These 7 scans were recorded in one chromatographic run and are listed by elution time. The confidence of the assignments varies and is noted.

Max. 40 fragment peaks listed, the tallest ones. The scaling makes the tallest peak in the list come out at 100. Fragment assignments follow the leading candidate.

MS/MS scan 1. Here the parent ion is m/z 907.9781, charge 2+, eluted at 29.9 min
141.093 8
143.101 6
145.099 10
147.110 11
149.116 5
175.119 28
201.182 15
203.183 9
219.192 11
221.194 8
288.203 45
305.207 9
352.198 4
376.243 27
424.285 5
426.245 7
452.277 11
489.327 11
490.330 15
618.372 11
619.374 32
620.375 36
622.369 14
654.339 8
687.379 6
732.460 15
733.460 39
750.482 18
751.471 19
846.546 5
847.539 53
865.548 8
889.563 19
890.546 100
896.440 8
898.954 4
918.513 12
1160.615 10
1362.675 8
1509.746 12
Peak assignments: 175.119 (y1); 622.369 (y6); 918.513 (y9); 452.277 (b1); 1160.615 (y11); 654.339 (b3); 1362.675 (y13); 896.440 (b5); 426.245 (y4); 424.285 (a1); 352.198 (y3-17)
Suggested sequence: [+304.2054]-FSDNQPAQPVGPPR with an M+1 precursor
Confidence: 85%
Close rivals: other (15%)

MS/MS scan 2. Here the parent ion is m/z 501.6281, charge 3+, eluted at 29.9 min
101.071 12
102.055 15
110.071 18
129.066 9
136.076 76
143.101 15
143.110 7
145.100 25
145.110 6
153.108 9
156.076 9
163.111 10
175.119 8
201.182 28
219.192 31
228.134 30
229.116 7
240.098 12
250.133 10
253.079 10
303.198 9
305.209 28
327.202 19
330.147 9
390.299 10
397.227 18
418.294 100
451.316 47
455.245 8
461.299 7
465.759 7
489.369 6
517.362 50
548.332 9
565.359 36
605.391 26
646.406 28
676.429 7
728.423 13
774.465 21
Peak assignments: 418.294 (b1); 136.076 (immonium Y); 517.362 (b2); 451.316 (y1); 565.359 (y2); 646.406 (b3); 305.209 (cleaved tag); 774.465 (b4); 102.055 (immonium E); 728.423 (y3); 101.071 (immonium Q); 390.299 (a1); 548.332 (y2-17); 229.116 (int. VE); 489.369 (a2)
Suggested sequence: [+304.2054]-LVEQYNK[+304.2054] with an M+1 precursor
Confidence: 85%
Close rivals: other (15%)

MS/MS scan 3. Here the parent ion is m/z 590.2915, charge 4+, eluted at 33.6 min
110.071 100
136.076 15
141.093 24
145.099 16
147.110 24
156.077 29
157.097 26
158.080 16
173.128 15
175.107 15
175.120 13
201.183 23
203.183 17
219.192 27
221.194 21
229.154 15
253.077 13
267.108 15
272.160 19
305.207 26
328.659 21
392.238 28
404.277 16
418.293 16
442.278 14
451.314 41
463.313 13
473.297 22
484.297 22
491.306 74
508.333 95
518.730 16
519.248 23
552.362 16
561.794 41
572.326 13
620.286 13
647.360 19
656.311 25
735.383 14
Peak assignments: 110.071 (immonium H); 656.311 (y5); 519.248 (y4); 328.659 (y5^2); 272.160 (b3); 620.286 (y15^3); 175.120 (y1)
Suggested sequence: IGTVEHEMLHTLGFHHEQSR
Confidence: 60%
Close rivals: other (40%)

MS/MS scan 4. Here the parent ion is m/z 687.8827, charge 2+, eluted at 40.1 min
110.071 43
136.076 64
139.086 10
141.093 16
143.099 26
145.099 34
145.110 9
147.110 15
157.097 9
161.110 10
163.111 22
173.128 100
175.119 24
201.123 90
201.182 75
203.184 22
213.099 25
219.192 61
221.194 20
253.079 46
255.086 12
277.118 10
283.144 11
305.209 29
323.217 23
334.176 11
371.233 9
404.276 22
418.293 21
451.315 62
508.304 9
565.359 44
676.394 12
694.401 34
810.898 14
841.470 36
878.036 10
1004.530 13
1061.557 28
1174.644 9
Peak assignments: 173.128 (a2); 201.123 (b2); 136.076 (immonium Y); 451.315 (y1); 565.359 (y2); 841.470 (y4); 694.401 (y3); 1061.557 (y6); 1004.530 (y5); 676.394 (y3-18); 334.176 (int. IGY); 277.118 (int. FE); 1174.644 (y7); 371.233 (b4)
Suggested sequence: TVIGYFENK[+304.2054]
Confidence: 99%

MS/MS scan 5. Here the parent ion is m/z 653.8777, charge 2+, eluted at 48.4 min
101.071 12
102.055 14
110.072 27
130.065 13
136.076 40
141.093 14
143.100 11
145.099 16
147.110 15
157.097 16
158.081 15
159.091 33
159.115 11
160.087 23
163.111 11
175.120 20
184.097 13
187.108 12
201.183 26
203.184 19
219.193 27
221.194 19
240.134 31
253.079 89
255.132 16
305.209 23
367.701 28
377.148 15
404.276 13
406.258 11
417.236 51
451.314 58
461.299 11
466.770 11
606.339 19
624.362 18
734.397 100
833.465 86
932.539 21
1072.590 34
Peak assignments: 734.397 (b4); 833.465 (b5); 1072.590 (b8-18); 305.209 (cleaved tag); 932.539 (b6); 606.339 (b3); 102.055 (immonium E); 101.071 (immonium Q); 406.258 (b1)
Suggested sequence: [+304.2054]-TAEQVVASVV
Confidence: 99%

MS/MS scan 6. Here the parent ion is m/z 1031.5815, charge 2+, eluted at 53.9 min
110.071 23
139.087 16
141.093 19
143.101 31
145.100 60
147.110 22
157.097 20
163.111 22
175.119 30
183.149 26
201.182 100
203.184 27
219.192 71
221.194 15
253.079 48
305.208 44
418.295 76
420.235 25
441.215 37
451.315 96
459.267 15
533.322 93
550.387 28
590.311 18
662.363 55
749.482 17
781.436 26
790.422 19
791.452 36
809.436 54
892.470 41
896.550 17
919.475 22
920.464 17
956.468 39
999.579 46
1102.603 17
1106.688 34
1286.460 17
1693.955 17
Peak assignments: 451.315 (y1); 533.322 (b2); 418.295 (b1); 662.363 (b3); 809.436 (b4); 999.579 (precursor-64^2); 892.470 (b5-64); 956.468 (b5); 1106.688 (y7); 550.387 (y2); 781.436 (a4); 1102.603 (b7-64); 749.482 (y4); 896.550 (y5)
Suggested sequence: [+304.2054]-LDEFM[+15.9949]PIFAQVK[+304.2054]
Confidence: 99%

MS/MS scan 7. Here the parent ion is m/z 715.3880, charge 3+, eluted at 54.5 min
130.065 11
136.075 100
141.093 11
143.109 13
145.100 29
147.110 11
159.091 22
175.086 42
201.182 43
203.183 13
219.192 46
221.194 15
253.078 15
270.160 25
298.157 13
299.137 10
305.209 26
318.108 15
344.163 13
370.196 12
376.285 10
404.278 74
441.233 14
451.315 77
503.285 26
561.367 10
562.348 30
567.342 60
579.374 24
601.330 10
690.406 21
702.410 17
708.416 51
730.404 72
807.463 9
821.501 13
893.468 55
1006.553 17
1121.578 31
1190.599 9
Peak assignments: 136.075 (immonium Y); 451.315 (y1); 404.278 (b1); 730.404 (b3); 567.342 (b2); 893.468 (b4); 708.416 (y3); 1121.578 (b6); 562.348 (y2-17); 503.285 (y5-18^2); 305.209 (cleaved tag); 579.374 (y2); 159.091 (immonium W); 690.406 (y3-18); 702.410 (a3); 1006.553 (b5); 318.108 (int. DW[+15.9949]); 821.501 (y4); 561.367 (y2-18); 376.285 (a1)
Suggested sequence: [+304.2054]-VYYYLDW[+15.9949]IEQK[+304.2054]
Confidence: 75%
Close rivals: other (25%)

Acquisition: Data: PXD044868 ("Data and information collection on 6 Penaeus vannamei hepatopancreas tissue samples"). Taxon: Penaeus vannamei. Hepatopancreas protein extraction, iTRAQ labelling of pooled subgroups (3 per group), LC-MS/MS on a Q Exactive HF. Experimental condition: material: hepatopancreas; treatment: white spot syndrome virus infection; time: 12 h post infection. Digest: trypsin. Instrument | Q Exactive HF.